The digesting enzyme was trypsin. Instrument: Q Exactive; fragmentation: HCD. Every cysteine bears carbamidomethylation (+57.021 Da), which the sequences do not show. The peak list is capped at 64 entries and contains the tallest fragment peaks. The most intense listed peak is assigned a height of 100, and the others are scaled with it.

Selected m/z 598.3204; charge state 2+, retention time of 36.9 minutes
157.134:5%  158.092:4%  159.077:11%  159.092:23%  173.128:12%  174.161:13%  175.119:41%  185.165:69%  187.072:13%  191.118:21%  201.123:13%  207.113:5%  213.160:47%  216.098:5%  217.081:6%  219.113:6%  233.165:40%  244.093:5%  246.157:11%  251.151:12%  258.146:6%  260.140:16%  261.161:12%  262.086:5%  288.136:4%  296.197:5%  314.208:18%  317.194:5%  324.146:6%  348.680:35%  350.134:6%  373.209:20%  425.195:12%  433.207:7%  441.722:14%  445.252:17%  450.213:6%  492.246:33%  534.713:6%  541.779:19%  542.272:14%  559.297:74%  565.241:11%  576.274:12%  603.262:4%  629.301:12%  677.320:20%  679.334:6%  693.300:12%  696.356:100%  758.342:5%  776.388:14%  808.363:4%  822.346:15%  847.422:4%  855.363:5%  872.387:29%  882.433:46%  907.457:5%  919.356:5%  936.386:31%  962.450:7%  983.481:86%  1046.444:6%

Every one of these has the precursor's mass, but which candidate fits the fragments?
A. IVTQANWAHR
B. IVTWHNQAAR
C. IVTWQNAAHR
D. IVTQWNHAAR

B

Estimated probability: 99%
Peak annotations: {"y(6)": 696.356, "y(8)": 983.481, "y(5)": 559.297, "a(2)": 185.165, "b(2)": 213.160, "y(7)": 882.433, "y(1)": 175.119, "y(6)++": 348.680, "y(8)++": 492.246, "immonium W": 159.092, "y(9)++": 541.779, "b(3)": 314.208, "y(4)": 445.252, "int(TW-CO)": 260.140, "y(5)-NH3": 542.272, "y(7)++": 441.722, "int(VT)": 201.123, "int(VT-CO)": 173.128, "int(TWH)": 425.195, "y(2)": 246.157, "y(7)-NH3++": 433.207, "int(WH)": 324.146, "y(6)-NH3": 679.334, "b(3)-H2O": 296.197, "y(3)": 317.194, "int(TW)": 288.136, "y(1)-NH3": 158.092}